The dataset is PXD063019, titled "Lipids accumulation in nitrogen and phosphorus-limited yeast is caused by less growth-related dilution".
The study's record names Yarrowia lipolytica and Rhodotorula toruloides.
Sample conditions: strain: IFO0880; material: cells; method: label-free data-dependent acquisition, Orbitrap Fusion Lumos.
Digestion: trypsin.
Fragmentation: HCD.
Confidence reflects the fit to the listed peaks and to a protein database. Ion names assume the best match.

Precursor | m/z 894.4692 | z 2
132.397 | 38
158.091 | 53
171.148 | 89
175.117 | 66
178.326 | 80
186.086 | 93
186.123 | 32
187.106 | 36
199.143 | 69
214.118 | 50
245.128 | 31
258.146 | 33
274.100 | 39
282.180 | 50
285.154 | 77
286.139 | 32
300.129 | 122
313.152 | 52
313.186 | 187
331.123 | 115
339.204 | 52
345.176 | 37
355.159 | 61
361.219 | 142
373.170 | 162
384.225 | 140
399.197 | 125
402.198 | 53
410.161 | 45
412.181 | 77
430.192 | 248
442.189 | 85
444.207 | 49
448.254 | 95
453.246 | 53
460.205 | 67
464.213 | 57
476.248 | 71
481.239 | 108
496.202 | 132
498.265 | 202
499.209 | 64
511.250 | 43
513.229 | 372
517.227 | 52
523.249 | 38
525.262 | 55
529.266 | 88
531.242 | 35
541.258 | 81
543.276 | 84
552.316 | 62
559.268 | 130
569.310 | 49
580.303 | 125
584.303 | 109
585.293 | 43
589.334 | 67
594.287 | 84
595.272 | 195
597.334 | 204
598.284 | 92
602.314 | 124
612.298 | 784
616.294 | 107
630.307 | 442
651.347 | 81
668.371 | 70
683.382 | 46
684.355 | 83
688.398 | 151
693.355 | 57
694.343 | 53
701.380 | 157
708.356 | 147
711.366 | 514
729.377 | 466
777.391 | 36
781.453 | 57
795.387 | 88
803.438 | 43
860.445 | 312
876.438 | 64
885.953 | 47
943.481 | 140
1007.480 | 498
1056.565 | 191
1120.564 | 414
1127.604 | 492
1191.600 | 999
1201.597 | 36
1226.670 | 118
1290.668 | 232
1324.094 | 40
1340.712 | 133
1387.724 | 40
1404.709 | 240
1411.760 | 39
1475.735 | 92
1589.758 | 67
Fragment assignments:
- 1191.600: y11
- 1007.480: y9
- 1127.604: y11-CH4SO
- 729.377: y14-H2O^2
- 1120.564: y10
- 860.445: y8
- 1404.709: y13
- 1290.668: y12
- 597.334: b6
- 498.265: b5
- 1056.565: y10-CH4SO
- 313.186: b3
- 688.398: y6
- 361.219: y3
- 384.225: b4
- 943.481: y9-CH4SO
- 1340.712: y13-CH4SO
- 399.197: int VNAN
- 580.303: b6-NH3
- 300.129: int NAN
- 1226.670: y12-CH4SO
- 481.239: b5-NH3
- 186.086: int NA
- 1475.735: y14
- 171.148: a2
- 651.347: b7-NH3
- 285.154: int VNA
- 476.248: y4
- 668.371: b7
- 199.143: b2
- 589.334: y5
- 175.117: y1
- 781.453: b8
- 694.343: y13-NH3^2
- 158.091: y1-NH3
- 214.118: int VN
- 885.953: prec-NH3^2
- 187.106: int SV
- 186.123: int VN-CO
Candidate: VVNANVAIM[+15.9949]GDVLDSVR (0.99)
Molecular formula: C75H130N22O26S
Calculated mass: 1786.9247 Da
Bonds covered: 13 of 16
Order not fixed by the main ion series: G10-D11, S15-V16